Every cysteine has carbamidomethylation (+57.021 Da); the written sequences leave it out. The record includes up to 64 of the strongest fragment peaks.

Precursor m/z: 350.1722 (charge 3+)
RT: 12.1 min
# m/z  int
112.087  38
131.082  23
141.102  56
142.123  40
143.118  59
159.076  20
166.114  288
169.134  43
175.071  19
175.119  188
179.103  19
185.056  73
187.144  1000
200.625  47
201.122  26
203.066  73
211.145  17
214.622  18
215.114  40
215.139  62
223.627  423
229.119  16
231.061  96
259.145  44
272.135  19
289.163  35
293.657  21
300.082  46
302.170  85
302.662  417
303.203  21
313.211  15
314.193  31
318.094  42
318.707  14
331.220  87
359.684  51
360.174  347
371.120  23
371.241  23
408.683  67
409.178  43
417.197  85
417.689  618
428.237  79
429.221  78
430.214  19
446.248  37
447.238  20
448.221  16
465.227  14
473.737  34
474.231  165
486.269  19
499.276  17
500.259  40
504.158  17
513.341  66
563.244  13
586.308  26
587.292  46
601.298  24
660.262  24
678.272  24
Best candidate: TLDDSAN[+0.9840]RR - 99%
Modified residues: deamidation on N7
Share of listed intensity explained: 85%
Measured neutral mass: 1047.495 Da
Residues the ladder does not order: none
Fragment ions:
175.119,y1
331.220,y2
166.114,y2 2+
446.248,y3
223.627,y3 2+
259.145,y4 2+
302.662,y5 2+
360.174,y6 2+
417.689,y7 2+
474.231,y8 2+
215.139,b2
313.211,y2-H2O
314.193,y2-NH3
428.237,y3-H2O
429.221,y3-NH3
215.114,y3-NH3 2+
499.276,y4-H2O
500.259,y4-NH3
586.308,y5-H2O
587.292,y5-NH3
293.657,y5-H2O 2+
408.683,y7-H2O 2+
409.178,y7-NH3 2+
465.227,y8-H2O 2+
187.144,a2
302.170,a3
131.082,int SA-CO
159.076,int SA
175.071,int DS-CO
185.056,int DS-H2O
201.122,int LD-CO
203.066,int DS
229.119,int LD
231.061,int DD
272.135,int N[+0.9840]R
300.082,int DDS-H2O
318.094,int DDS
112.087,immonium R-NH3

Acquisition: organism=Homo sapiens. Enzymatic digestion was performed using trypsin. Recorded with HCD fragmentation (instrument: Q Exactive).